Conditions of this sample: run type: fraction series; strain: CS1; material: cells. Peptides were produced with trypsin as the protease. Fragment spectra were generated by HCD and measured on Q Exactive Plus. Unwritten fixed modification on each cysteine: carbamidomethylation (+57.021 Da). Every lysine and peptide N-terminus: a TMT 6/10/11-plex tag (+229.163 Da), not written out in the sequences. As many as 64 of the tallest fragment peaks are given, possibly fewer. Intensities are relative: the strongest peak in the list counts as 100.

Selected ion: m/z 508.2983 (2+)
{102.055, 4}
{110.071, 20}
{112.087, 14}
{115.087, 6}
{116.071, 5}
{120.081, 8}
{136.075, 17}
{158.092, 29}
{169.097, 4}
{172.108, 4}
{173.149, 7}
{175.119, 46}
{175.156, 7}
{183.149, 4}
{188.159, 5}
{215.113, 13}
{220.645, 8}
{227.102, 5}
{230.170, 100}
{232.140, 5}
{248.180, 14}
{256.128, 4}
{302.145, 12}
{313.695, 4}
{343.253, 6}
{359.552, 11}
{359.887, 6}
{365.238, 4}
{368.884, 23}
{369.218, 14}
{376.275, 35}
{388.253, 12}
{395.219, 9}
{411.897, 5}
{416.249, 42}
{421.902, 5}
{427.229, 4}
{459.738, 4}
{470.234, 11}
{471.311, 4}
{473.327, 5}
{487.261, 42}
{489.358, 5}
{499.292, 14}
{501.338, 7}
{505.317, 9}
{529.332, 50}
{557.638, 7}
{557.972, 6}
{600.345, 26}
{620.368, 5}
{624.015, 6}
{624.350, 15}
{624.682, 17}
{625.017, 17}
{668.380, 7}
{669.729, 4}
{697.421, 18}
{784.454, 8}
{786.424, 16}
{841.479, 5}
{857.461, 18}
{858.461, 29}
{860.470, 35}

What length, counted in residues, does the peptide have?
Its length is 7 residues.

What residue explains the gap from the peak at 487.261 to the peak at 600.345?
A gap of 113.084 fits leucine or isoleucine (L/I), residue mass 113.084.

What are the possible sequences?
1) WLPASGR (prob. 0.98)

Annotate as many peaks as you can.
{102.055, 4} ?
{110.071, 20} ?
{112.087, 14} imm. R-NH3
{115.087, 6} ?
{116.071, 5} ?
{120.081, 8} ?
{136.075, 17} ?
{158.092, 29} y1-NH3
{169.097, 4} ?
{172.108, 4} ?
{173.149, 7} ?
{175.119, 46} y1
{175.156, 7} ?
{183.149, 4} ?
{188.159, 5} ?
{215.113, 13} y2-NH3
{220.645, 8} ?
{227.102, 5} ?
{230.170, 100} intact tag
{232.140, 5} y2
{248.180, 14} ?
{256.128, 4} internal-PAS
{302.145, 12} y3-NH3
{313.695, 4} ?
{343.253, 6} ?
{359.552, 11} ?
{359.887, 6} ?
{365.238, 4} ?
{368.884, 23} ?
{369.218, 14} ?
{376.275, 35} ?
{388.253, 12} a1
{395.219, 9} ?
{411.897, 5} ?
{416.249, 42} b1
{421.902, 5} ?
{427.229, 4} ?
{459.738, 4} ?
{470.234, 11} y5-NH3
{471.311, 4} ?
{473.327, 5} ?
{487.261, 42} y5
{489.358, 5} ?
{499.292, 14} parent-H2O++
{501.338, 7} a2
{505.317, 9} ?
{529.332, 50} b2
{557.638, 7} ?
{557.972, 6} ?
{600.345, 26} y6
{620.368, 5} ?
{624.015, 6} ?
{624.350, 15} ?
{624.682, 17} ?
{625.017, 17} ?
{668.380, 7} ?
{669.729, 4} ?
{697.421, 18} b4
{784.454, 8} b5
{786.424, 16} ?
{841.479, 5} b6
{857.461, 18} ?
{858.461, 29} ?
{860.470, 35} ?

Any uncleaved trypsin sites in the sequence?
None.

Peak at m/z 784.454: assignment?
m/z 784.454 is identified as b5, representing the first 5 residues (WLPAS), charge 1+.

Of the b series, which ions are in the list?
b1, b2, b4, b5 and b6.

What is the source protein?
GyrI-like domain-containing protein (E8L03_16795, A0ABX6NKB6), residues 115 to 121.